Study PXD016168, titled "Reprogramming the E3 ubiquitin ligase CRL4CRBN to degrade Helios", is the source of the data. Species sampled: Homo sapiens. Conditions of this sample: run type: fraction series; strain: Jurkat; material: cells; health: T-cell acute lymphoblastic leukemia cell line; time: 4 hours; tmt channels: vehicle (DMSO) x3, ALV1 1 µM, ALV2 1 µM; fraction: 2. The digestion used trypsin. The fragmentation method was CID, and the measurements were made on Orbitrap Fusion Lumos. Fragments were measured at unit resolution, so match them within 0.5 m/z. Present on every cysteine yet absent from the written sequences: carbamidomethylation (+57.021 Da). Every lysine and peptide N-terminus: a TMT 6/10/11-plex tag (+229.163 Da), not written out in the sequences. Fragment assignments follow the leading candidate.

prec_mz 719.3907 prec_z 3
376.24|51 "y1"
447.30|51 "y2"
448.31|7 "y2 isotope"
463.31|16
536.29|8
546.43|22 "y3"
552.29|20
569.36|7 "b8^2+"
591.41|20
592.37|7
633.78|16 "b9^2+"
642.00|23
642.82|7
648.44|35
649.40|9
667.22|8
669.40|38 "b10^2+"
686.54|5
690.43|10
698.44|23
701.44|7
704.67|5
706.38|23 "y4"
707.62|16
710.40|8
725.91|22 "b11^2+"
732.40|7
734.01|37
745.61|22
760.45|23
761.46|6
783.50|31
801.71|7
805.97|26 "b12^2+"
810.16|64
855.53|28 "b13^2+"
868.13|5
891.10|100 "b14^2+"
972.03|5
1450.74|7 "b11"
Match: LIM[Oxidation]AGNYEEALCVAK
Probability: 0.90
Modifications: oxidation on M3
Precursor mass error: +3.7 ppm
Share of listed intensity explained: 48%
Protein's organism: Homo sapiens
Neutral mass: 2155.150 Da